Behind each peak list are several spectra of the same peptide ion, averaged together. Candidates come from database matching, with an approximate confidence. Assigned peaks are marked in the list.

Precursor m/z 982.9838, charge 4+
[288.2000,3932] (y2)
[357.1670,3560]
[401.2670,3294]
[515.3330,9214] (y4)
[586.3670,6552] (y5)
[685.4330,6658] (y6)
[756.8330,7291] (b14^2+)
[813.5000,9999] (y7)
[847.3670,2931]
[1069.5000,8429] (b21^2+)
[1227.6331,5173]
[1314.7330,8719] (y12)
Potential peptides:
* HIC(+57.02)PDGSYATHSDAPTAVTGVIGGSYSDVSIQVANLLR [0.60]

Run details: Sample: Rattus norvegicus. The method of fragmentation was CID.